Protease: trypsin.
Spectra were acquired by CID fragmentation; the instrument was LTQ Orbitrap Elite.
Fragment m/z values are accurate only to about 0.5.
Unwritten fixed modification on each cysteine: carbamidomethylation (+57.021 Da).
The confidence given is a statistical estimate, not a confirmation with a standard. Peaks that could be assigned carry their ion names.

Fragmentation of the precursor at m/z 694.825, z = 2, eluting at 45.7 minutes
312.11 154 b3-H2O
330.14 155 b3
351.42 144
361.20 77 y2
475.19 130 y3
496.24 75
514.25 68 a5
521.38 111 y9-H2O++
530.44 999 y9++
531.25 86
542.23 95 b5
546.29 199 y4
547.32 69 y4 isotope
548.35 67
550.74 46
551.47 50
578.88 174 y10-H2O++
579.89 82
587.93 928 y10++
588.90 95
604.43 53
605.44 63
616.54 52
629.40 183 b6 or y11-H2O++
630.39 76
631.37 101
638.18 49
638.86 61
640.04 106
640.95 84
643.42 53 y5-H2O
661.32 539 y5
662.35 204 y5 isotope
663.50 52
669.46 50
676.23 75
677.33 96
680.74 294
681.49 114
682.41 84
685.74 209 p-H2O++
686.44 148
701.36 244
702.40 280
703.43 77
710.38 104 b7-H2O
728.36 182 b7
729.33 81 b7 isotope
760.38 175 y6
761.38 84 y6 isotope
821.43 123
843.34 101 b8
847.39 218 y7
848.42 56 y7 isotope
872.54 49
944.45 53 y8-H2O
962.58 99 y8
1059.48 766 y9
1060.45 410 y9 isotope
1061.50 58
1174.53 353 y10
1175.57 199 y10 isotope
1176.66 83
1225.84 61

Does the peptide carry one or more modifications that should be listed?
No modifications to list.

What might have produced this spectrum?
LTDPDSVDANWR
How sure: very high, 99%

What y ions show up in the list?
y2, y3, y4, y5, y6, y7, y8, y9 and y10.

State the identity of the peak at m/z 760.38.
The peak at m/z 760.38 belongs to y6, i.e. the last 6 residues (VDANWR), charge 1+.

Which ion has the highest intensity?
m/z 530.44 is due to y9++, that is, the last 9 residues (PDSVDANWR), charge 2+.

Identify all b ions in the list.
b3, b5, b7 and b8.